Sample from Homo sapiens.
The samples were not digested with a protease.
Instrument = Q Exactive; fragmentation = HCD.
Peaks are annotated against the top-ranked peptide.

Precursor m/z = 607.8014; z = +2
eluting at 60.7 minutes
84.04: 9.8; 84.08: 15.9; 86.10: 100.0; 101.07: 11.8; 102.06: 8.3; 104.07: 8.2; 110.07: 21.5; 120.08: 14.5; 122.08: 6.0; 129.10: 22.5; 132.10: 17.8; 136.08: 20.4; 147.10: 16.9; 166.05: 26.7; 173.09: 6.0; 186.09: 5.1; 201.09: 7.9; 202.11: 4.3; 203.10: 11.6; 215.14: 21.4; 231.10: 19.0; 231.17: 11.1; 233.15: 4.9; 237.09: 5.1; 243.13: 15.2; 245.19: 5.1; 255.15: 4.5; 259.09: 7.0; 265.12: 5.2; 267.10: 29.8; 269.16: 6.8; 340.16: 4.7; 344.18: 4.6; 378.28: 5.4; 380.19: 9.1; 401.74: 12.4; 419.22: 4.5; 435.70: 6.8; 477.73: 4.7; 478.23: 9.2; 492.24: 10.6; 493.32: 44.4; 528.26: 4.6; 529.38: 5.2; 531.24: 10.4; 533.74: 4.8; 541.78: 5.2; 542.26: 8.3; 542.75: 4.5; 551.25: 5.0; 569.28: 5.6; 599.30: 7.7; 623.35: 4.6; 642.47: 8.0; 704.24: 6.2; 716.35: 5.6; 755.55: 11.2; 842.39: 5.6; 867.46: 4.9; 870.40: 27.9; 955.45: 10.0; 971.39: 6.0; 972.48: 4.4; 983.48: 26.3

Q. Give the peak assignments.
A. 84.04 [E-H2O immonium] | 86.10 [L/I immonium] | 101.07 [Q immonium] | 102.06 [E immonium] | 110.07 [H immonium] | 120.08 [F immonium] | 132.10 [y1] | 136.08 [Y immonium] | 215.14 [a2] | 243.13 [b2] | 269.16 [y2] | 478.23 [y7-NH3 2+] | 533.74 [b8-NH3 2+] | 542.26 [b8 2+] | 542.75 [y8-NH3 2+] | 569.28 [y4] | 716.35 [y5] | 955.45 [y7-NH3] | 972.48 [y7]

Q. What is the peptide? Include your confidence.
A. LEQQFHYHL, probability 99%

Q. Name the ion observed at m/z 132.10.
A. The ion y1 gives the peak at m/z 132.10; it corresponds to the last residue (L), charge 1+.

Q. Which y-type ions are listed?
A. y1, y2, y4, y5 and y7.

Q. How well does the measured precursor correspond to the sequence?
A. Referenced to the computed m/z of 607.8013, the error is +0.2 ppm.